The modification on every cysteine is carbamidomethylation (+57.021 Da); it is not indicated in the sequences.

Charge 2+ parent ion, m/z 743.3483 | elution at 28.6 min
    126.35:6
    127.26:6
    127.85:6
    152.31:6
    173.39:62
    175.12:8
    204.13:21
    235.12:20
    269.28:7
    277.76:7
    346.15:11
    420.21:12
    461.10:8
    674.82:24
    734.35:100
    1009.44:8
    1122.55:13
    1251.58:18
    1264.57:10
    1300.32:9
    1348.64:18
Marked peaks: precursor-H2O++ at 734.35 | y12++ at 674.82 | y2 at 204.13 | b2 at 235.12 | y11 at 1251.58 | y12 at 1348.64 | y10 at 1122.55 | y4 at 420.21 | b3-H2O at 346.15 | b11-H2O at 1264.57 | y9 at 1009.44
Best match: HPELMDEITTN[Deamidated]GK (95%)
Calculated mass: 1484.6817 Da; Bond coverage: 6 of 12; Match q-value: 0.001; Protein: ATP synthase subunit alpha (atpA, A0A0D8FX63); Residues: 472-484; Species: Ferrimicrobium acidiphilum; Order not shown by the fragments: M5-T9, T10-N11, G12-K13

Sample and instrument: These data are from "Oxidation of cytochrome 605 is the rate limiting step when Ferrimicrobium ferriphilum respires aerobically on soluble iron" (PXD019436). Sample origin: Ferrimicrobium acidiphilum DSM 19497. The sample: run type: fraction series; strain: DSM 19497; material: cells; fraction: basic reverse phase fraction 04. Protease used: trypsin. Which instrument and fragmentation? Orbitrap Fusion and HCD.